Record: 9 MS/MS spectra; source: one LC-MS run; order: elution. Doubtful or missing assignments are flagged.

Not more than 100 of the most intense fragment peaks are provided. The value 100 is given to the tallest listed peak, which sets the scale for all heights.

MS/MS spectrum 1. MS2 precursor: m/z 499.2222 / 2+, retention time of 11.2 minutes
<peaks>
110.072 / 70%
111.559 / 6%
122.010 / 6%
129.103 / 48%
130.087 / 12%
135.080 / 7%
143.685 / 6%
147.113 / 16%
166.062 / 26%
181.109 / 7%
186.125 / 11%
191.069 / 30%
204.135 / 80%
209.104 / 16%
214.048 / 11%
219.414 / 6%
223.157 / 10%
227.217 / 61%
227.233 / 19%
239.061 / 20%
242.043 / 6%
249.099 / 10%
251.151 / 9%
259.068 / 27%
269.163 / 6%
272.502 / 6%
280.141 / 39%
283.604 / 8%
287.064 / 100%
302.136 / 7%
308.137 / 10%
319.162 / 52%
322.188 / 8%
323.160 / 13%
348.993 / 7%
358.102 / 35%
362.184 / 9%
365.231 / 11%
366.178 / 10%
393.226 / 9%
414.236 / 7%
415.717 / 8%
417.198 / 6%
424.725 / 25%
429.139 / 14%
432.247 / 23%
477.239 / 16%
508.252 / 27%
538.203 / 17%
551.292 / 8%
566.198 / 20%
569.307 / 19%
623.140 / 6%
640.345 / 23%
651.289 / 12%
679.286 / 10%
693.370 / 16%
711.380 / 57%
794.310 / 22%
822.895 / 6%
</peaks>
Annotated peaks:
147.113 → y1
204.135 → y2
319.162 → y3
432.247 → y4
569.307 → y5
640.345 → y6
711.380 → y7
424.725 → y8++
287.064 → b2
358.102 → b3
429.139 → b4
566.198 → b5
283.604 → b5++
679.286 → b6
794.310 → b7
129.103 → y1-H2O
130.087 → y1-NH3
186.125 → y2-H2O
302.136 → y3-NH3
414.236 → y4-H2O
122.010 → a1
259.068 → a2
538.203 → a5
651.289 → a6
181.109 → internal-HA-CO
209.104 → internal-HA
223.157 → internal-HL-CO
251.151 → internal-HL
280.141 → internal-HAA
322.188 → internal-AHL
366.178 → internal-HLN[+0.9840]
393.226 → internal-AAHL
417.198 → internal-HAAH
110.072 → immonium H
Top candidate: C[+45.9877]HAAHLN[+0.9840]GK [high]

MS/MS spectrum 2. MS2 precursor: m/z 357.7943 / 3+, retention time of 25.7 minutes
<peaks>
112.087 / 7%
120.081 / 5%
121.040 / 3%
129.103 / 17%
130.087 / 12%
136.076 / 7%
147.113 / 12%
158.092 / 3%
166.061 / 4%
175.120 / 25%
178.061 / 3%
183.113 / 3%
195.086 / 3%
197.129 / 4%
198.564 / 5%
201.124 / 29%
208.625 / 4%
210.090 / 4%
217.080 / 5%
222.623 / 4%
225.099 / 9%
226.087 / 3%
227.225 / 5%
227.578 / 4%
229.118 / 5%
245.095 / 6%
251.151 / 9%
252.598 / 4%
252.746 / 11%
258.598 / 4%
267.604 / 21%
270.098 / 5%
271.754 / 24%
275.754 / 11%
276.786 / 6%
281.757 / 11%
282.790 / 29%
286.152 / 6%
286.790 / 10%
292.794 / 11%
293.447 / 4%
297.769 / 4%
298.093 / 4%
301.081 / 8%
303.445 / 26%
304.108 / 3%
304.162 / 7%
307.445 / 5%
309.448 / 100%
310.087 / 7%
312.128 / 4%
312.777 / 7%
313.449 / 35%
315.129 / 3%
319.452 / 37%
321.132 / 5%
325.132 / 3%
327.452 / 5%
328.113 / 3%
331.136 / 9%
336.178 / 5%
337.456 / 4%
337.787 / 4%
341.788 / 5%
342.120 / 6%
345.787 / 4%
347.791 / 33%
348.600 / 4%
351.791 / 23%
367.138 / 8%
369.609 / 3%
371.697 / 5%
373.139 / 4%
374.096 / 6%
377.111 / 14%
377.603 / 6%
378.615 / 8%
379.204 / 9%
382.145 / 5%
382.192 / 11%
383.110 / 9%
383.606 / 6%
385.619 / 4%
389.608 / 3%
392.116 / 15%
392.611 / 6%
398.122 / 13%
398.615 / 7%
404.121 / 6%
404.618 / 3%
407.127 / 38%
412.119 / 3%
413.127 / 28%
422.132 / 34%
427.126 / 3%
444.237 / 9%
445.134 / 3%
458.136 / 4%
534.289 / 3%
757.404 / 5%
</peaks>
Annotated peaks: no ion series assigned
Top candidate: unassigned

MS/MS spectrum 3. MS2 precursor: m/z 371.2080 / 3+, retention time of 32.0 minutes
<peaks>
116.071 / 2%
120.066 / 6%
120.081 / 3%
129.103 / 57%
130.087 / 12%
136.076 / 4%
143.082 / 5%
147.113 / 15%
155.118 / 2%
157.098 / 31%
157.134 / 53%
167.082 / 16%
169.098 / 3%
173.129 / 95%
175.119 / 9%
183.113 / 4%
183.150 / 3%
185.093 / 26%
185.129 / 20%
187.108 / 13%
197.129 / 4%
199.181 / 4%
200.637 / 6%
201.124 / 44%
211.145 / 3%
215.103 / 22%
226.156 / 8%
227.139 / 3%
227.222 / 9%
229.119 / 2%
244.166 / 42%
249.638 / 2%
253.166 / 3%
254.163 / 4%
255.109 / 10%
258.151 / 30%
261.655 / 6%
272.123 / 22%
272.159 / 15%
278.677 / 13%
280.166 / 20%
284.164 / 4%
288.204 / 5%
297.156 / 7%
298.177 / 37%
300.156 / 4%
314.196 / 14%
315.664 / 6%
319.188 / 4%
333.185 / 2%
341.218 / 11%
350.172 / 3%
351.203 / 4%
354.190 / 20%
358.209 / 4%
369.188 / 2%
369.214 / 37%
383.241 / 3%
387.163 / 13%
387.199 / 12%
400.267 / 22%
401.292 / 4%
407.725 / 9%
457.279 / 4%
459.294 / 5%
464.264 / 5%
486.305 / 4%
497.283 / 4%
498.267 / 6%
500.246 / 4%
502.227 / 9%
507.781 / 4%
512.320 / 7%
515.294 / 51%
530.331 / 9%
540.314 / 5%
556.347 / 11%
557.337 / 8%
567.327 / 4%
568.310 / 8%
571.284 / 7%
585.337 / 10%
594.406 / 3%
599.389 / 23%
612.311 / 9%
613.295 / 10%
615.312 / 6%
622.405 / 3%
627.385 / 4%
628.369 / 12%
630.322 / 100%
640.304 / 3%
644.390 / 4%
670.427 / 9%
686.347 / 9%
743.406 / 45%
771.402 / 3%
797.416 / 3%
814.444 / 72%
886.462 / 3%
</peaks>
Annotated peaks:
147.113 → y1
244.166 → y2
400.267 → y3
200.637 → y3++
515.294 → y4
258.151 → y4++
630.322 → y5
315.664 → y5++
743.406 → y6
814.444 → y7
407.725 → y7++
464.264 → y8++
507.781 → y9++
185.093 → b2
298.177 → b3
369.214 → b4
129.103 → y1-H2O
130.087 → y1-NH3
226.156 → y2-H2O
227.139 → y2-NH3
383.241 → y3-NH3
497.283 → y4-H2O
498.267 → y4-NH3
249.638 → y4-NH3++
612.311 → y5-H2O
613.295 → y5-NH3
797.416 → y7-NH3
167.082 → b2-H2O
280.166 → b3-H2O
351.203 → b4-H2O
157.098 → a2
341.218 → a4
157.134 → internal-LA-CO
173.129 → internal-SL-CO
183.113 → internal-SL-H2O
185.129 → internal-LA
201.124 → internal-SL
229.119 → internal-ID
254.163 → internal-RP
272.159 → internal-SLA
300.156 → internal-AID
369.188 → internal-DRP
387.163 → internal-DDR
500.246 → internal-IDDR
Top candidate: PSLAIDDRPK [very high]
Formula: C48H82N14O16
Calculated mass: 1110.6033 Da
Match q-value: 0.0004

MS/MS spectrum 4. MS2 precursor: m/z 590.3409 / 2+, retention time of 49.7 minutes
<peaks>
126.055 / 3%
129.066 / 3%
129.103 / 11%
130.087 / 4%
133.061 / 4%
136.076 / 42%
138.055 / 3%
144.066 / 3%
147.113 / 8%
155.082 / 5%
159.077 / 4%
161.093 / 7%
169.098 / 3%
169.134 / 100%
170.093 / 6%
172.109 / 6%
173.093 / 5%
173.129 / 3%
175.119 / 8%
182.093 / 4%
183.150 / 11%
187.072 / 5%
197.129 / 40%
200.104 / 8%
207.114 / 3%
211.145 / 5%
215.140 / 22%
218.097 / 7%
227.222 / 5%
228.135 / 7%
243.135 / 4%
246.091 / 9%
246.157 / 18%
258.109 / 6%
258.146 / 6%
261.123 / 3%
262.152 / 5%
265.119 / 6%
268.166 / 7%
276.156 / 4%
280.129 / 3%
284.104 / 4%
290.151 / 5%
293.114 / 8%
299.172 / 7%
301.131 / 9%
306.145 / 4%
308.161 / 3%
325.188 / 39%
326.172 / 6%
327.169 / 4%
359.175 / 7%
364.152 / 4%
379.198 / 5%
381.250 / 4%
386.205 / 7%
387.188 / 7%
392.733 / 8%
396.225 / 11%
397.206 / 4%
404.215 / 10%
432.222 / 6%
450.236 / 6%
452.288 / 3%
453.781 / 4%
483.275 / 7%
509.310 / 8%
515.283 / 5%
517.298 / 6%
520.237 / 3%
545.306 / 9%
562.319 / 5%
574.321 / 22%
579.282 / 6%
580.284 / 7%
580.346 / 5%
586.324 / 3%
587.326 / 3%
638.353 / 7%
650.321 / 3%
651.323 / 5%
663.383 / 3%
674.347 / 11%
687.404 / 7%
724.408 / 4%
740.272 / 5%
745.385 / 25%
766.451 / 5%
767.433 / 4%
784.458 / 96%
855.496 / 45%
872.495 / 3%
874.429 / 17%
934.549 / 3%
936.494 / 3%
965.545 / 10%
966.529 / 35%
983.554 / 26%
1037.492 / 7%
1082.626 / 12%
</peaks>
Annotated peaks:
147.113 → y1
276.156 → y2
404.215 → y3
517.298 → y4
574.321 → y5
687.404 → y6
784.458 → y7
392.733 → y7++
855.496 → y8
983.554 → y9
1082.626 → y10
197.129 → b2
325.188 → b3
396.225 → b4
663.383 → b7
129.103 → y1-H2O
130.087 → y1-NH3
258.146 → y2-H2O
386.205 → y3-H2O
387.188 → y3-NH3
766.451 → y7-H2O
767.433 → y7-NH3
965.545 → y9-H2O
966.529 → y9-NH3
483.275 → y9-H2O++
308.161 → b3-NH3
379.198 → b4-NH3
169.134 → a2
169.098 → internal-AP
172.109 → internal-QA-CO
183.150 → internal-PL-CO
200.104 → internal-QA
211.145 → internal-PL
228.135 → internal-VQ
258.109 → internal-QE
268.166 → internal-PLG
299.172 → internal-VQA
381.250 → internal-PLGL
509.310 → internal-PLGLQ
638.353 → internal-PLGLQE
Top candidate: PVQAPLGLQEK [very high]
Formula: C53H90N14O16
Calculated mass: 1178.6659 Da
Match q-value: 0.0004

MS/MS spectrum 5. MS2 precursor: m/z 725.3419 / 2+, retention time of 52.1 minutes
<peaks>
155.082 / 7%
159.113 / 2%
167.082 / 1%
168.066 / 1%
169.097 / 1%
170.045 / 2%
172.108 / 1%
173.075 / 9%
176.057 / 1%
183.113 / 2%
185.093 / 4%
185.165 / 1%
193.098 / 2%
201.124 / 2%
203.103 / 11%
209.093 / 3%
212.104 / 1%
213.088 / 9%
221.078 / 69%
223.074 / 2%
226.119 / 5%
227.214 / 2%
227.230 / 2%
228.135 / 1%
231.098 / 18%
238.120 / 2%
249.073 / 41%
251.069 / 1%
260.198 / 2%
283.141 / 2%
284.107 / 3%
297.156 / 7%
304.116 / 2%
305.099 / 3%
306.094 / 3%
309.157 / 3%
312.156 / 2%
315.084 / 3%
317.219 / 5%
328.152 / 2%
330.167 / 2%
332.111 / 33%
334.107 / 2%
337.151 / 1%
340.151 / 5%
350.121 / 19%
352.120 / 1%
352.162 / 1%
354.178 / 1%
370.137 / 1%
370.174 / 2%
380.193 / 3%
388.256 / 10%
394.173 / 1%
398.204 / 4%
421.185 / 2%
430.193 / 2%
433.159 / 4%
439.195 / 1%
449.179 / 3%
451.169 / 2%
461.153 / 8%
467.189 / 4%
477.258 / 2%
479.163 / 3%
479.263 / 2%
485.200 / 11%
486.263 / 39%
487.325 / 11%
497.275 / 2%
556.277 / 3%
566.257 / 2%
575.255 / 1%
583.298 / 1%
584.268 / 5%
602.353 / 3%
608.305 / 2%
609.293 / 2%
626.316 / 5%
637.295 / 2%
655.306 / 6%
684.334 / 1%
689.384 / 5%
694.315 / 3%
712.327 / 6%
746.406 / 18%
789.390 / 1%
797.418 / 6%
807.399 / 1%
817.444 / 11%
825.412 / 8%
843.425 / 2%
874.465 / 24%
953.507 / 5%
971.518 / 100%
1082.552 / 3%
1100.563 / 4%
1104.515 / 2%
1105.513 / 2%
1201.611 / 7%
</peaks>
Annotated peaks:
260.198 → y2
317.219 → y3
388.256 → y4
487.325 → y5
602.353 → y6
689.384 → y7
746.406 → y8
817.444 → y9
874.465 → y10
971.518 → y11
486.263 → y11++
1100.563 → y12
1201.611 → y13
249.073 → b2
350.121 → b3
479.163 → b4
953.507 → y11-H2O
477.258 → y11-H2O++
1082.552 → y12-H2O
332.111 → b3-H2O
461.153 → b4-H2O
221.078 → a2
451.169 → a4
155.082 → internal-PG
183.113 → internal-VT-H2O
201.124 → internal-VT
203.103 → internal-TE-CO
213.088 → internal-TE-H2O
226.119 → internal-PGA
228.135 → internal-VAG
231.098 → internal-TE
283.141 → internal-PGAG
312.156 → internal-VTE-H2O
328.152 → internal-TEP
330.167 → internal-VTE
370.174 → internal-PGAGS
485.200 → internal-PGAGSD
Top candidate: C[+45.9877]VTEPGAGSDVAGIK [high]

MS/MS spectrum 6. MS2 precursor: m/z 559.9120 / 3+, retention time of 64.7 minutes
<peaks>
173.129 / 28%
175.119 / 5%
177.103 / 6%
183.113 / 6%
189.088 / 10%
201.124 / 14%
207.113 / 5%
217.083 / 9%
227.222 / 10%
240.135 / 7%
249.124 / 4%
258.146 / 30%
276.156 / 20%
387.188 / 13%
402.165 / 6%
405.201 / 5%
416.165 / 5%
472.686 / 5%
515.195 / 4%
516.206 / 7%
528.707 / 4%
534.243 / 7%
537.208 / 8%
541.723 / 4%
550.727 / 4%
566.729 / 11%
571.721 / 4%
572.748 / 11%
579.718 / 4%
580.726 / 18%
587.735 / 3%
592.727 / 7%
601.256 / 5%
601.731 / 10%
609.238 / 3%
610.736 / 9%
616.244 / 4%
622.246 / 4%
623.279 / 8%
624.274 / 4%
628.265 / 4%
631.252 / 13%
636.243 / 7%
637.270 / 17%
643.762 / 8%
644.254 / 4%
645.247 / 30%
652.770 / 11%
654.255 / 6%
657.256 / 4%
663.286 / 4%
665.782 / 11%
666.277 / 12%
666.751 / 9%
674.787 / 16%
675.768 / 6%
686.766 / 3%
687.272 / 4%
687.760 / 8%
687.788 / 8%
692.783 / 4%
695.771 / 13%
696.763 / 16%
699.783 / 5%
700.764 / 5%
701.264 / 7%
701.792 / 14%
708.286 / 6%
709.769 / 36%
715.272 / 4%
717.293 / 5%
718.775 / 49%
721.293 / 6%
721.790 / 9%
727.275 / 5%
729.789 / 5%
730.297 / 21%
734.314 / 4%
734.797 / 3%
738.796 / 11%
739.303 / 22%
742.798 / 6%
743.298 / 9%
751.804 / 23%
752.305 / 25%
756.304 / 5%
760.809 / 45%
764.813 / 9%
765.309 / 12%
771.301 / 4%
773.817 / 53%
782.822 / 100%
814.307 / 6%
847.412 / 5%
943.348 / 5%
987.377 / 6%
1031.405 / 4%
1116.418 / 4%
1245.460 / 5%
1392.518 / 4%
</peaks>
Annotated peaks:
276.156 → y2
405.201 → y3
534.243 → y4
663.286 → y5
734.314 → y6
847.412 → y7
739.303 → y12++
782.822 → y13++
201.124 → b2
515.195 → b4
616.244 → b5
717.293 → b6
258.146 → y2-H2O
387.188 → y3-H2O
730.297 → y12-H2O++
773.817 → y13-H2O++
183.113 → b2-H2O
814.307 → b7-NH3
173.129 → a2
Top candidate: ISEFTTNLAEEEEK plus a potassium ion in place of a proton (+37.956 Da), site not determined [high]

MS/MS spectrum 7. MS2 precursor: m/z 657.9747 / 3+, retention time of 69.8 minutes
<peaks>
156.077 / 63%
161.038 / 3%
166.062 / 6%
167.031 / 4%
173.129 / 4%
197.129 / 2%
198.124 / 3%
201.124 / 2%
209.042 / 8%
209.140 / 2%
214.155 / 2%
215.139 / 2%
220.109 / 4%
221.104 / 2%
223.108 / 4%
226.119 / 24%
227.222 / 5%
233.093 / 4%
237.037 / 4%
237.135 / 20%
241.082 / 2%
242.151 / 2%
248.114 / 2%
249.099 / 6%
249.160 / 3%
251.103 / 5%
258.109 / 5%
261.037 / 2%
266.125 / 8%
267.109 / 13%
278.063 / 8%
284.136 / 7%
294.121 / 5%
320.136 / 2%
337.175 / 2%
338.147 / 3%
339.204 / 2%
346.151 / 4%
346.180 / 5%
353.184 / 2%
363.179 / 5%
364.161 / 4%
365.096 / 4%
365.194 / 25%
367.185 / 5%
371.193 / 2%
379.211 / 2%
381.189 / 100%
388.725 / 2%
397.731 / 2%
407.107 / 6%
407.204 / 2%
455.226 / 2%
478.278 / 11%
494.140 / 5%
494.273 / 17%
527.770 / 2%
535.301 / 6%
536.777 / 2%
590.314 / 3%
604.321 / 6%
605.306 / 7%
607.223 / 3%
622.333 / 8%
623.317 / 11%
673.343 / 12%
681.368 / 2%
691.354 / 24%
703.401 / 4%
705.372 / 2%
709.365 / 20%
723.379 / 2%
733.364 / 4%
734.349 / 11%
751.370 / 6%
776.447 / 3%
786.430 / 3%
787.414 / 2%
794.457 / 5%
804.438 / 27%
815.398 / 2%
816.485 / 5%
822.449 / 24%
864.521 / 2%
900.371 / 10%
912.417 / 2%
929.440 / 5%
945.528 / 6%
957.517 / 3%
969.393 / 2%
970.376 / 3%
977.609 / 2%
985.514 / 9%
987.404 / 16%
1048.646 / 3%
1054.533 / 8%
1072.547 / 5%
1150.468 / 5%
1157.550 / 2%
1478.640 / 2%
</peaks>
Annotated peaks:
156.077 → y1
284.136 → y2
381.189 → y3
494.273 → y4
623.317 → y5
751.370 → y6
900.371 → y7
987.404 → y8
1150.468 → y9
237.135 → b2
365.194 → b3
478.278 → b4
535.301 → b5
622.333 → b6
709.365 → b7
822.449 → b8
985.514 → b9
1072.547 → b10
536.777 → b10++
1478.640 → b13
266.125 → y2-H2O
267.109 → y2-NH3
363.179 → y3-H2O
364.161 → y3-NH3
733.364 → y6-H2O
734.349 → y6-NH3
367.185 → y6-H2O++
969.393 → y8-H2O
970.376 → y8-NH3
604.321 → b6-H2O
605.306 → b6-NH3
691.354 → b7-H2O
346.180 → b7-H2O++
804.438 → b8-H2O
1054.533 → b10-H2O
527.770 → b10-H2O++
209.140 → a2
681.368 → a7
794.457 → a8
957.517 → a9
173.129 → internal-SL-CO
198.124 → internal-PQ-CO
201.124 → internal-SL
209.042 → internal-SC[+45.9877]-CO
214.155 → internal-QI-CO
223.108 → internal-YS-CO
226.119 → internal-PQ
233.093 → internal-YS-H2O
237.037 → internal-SC[+45.9877]
242.151 → internal-QI
251.103 → internal-YS
258.109 → internal-QE
278.063 → internal-C[+45.9877]Q
339.204 → internal-LPQ
353.184 → internal-QEL-H2O
365.096 → internal-SC[+45.9877]Q
371.193 → internal-QEL
379.211 → internal-HQI
407.107 → internal-C[+45.9877]QE
494.140 → internal-SC[+45.9877]QE
Top candidate: VHQIGSSLYSC[+45.9877]QELPQH [high]

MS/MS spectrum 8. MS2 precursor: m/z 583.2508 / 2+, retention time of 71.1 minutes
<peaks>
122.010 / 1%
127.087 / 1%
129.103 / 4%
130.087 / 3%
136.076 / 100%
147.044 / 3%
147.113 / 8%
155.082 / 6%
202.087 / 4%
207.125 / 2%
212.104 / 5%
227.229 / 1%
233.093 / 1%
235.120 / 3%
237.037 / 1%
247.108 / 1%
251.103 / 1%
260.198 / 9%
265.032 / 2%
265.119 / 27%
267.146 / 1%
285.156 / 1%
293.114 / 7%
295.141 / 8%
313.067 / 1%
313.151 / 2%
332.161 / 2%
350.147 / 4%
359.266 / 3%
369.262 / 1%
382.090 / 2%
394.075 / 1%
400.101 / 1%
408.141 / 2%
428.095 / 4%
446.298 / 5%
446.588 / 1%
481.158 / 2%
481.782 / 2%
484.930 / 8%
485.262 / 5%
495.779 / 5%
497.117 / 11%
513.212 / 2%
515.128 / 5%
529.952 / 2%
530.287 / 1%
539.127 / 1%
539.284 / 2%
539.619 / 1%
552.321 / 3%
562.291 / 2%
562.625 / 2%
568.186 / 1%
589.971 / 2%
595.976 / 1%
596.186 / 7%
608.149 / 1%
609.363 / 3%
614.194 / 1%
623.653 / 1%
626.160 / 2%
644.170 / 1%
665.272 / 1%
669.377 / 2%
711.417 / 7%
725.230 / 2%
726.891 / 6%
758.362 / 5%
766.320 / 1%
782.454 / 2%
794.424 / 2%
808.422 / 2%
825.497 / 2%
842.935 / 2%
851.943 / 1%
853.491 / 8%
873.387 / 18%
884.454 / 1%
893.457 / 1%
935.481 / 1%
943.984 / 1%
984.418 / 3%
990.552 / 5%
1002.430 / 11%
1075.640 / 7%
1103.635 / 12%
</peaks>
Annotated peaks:
147.113 → y1
260.198 → y2
359.266 → y3
446.298 → y4
609.363 → y5
758.362 → y6
873.387 → y7
1002.430 → y8
293.114 → b2
408.141 → b3
129.103 → y1-H2O
130.087 → y1-NH3
984.418 → y8-H2O
539.127 → b4-H2O
265.119 → a2
233.093 → internal-YS-H2O
237.037 → internal-DC[+45.9877]-CO
251.103 → internal-YS
265.032 → internal-DC[+45.9877]
313.067 → internal-C[+45.9877]Y
382.090 → internal-C[+45.9877]YS-H2O
394.075 → internal-EDC[+45.9877]
400.101 → internal-C[+45.9877]YS
428.095 → internal-DC[+45.9877]Y
515.128 → internal-DC[+45.9877]YS
136.076 → immonium Y
Top candidate: YEDC[+45.9877]YSVIK [high]

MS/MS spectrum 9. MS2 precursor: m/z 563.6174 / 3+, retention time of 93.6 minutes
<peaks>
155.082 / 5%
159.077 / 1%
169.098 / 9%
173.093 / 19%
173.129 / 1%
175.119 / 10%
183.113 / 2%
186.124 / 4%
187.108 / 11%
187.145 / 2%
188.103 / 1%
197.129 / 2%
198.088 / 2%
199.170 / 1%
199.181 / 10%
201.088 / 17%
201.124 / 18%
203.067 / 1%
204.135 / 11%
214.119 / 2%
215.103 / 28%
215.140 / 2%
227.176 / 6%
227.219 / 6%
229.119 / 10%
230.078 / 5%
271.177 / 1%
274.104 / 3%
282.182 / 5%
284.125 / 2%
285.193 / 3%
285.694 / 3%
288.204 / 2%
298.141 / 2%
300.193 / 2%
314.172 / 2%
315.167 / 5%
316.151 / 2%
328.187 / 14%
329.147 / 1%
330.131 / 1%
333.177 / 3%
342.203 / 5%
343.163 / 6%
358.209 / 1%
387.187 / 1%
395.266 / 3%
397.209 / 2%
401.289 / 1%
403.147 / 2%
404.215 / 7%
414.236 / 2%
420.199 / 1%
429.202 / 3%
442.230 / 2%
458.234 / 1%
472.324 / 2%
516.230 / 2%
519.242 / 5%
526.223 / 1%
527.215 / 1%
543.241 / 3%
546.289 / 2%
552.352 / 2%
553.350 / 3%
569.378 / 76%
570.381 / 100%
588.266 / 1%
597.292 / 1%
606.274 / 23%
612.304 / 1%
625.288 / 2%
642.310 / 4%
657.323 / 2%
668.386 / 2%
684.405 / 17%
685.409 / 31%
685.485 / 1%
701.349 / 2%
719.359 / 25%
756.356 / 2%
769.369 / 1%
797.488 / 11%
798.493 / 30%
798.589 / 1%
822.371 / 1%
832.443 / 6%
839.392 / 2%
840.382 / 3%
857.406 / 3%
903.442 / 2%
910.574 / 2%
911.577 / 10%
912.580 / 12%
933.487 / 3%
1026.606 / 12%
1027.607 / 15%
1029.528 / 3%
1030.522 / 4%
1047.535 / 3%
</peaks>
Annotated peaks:
204.135 → y2
333.177 → y3
404.215 → y4
519.242 → y5
606.274 → y6
719.359 → y7
832.443 → y8
933.487 → y9
1047.535 → y10
201.088 → b2
314.172 → b3
429.202 → b4
543.241 → b5
642.310 → b6
756.356 → b7
857.406 → b8
186.124 → y2-H2O
187.108 → y2-NH3
315.167 → y3-H2O
316.151 → y3-NH3
387.187 → y4-NH3
588.266 → y6-H2O
701.349 → y7-H2O
1029.528 → y10-H2O
625.288 → b6-NH3
839.392 → b8-H2O
840.382 → b8-NH3
173.093 → a2
274.104 → internal-SDA
329.147 → internal-DNV
343.163 → internal-LDN
403.147 → internal-SDAE
442.230 → internal-LDNV
Top candidate: AELDNVNTLLSDAEGK [very high]
Formula: C70H117N19O29
Calculated mass: 1687.8265 Da
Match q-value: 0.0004

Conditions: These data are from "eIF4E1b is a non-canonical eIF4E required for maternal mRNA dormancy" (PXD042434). Sample species: Danio rerio. Anti-GFP agarose immunoprecipitation from oocyte or embryo lysates, on-bead tryptic digestion; nanoLC (PepMap C18, 120 min gradient) on Orbitrap Exploris 480 or Orbitrap Eclipse with FAIMS, data-dependent acquisition. enzyme=trypsin. Peptides were fragmented with HCD.